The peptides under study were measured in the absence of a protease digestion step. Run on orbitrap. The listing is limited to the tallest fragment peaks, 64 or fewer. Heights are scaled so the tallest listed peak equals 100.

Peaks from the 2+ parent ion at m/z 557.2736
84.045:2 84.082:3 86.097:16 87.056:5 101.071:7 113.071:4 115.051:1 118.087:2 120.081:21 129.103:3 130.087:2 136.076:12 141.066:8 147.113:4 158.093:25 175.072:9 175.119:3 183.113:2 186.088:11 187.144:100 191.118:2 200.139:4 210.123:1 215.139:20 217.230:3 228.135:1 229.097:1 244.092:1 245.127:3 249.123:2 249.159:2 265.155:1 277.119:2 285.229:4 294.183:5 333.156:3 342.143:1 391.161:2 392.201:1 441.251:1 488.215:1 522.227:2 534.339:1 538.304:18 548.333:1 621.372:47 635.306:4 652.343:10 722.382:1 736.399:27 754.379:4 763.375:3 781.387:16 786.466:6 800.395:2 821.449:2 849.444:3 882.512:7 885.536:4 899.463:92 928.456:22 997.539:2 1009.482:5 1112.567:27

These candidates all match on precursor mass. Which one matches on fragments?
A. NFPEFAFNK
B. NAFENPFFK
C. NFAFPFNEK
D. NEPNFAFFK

B (NAFENPFFK). Matched fragment ions of the b and y series: 2 for A, 9 for B, 3 for C and 4 for D.

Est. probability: 0.99
Marked peaks: 147.113: y1, 294.183: y2, 441.251: y3, 538.304: y4, 652.343: y5, 781.387: y6, 928.456: y7, 186.088: b2, 333.156: b3, 129.103: y1-18, 130.087: y1-17, 763.375: y6-18, 87.056: a1, 158.093: a2, 391.161: int FEN, 392.201: int PFF, 488.215: int FENP, 84.045: imm(E-18), 84.082: imm(K-17), 120.081: imm(F)
Probably co-isolated: TLYDSRLFV, 2+, precursor 557.30. Ions: 118.087: y1, 215.139: b2, 265.155: y2, 534.339: y4, 621.372: y5, 736.399: y6, 849.444: b7, 899.463: y7